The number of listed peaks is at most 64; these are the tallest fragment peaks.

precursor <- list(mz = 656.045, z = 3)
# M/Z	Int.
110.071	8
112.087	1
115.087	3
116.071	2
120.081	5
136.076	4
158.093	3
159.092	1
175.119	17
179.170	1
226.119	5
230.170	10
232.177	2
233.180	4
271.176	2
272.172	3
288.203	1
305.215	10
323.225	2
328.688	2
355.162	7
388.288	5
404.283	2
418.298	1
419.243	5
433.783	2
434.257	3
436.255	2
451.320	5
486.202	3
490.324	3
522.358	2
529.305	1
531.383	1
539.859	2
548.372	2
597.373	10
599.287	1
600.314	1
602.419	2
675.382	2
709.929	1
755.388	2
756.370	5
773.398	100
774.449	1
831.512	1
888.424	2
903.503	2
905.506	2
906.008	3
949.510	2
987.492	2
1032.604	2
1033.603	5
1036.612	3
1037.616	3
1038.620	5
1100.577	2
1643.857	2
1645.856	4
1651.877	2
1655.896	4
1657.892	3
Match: [+304.2071]-EK[+304.2071]LVDPQEMLR
Match confidence: very strong
Calculated mass: 1965.1214 Da; Matched intensity: 62%; Bond coverage: 9 of 10; Organism: Homo sapiens; Observed mass: 1965.113 Da
Peak annotations: R-NH3 immonium = 112.087, y1-NH3 = 158.093, y1 = 175.119, int PQ = 226.119, y2-NH3 = 271.176, y2 = 288.203, intact tag = 305.215, int PQE = 355.162, y3 = 419.243, b2²⁺ = 433.783, b1 = 434.257, int PQEM = 486.202, b3²⁺ = 490.324, b4²⁺ = 539.859, b5²⁺ = 597.373, int PQEML = 599.287, b7²⁺ = 709.929, y6-H2O = 755.388, y6-NH3 = 756.370, y6 = 773.398, b8²⁺ = 774.449, y7 = 888.424, y8 = 987.492, y9 = 1100.577

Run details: The sample is from Homo sapiens. Sample details: strain: LNCaP; material: nuclear lysate. Protease used: trypsin. MS/MS on Orbitrap Exploris 480, fragmentation by HCD.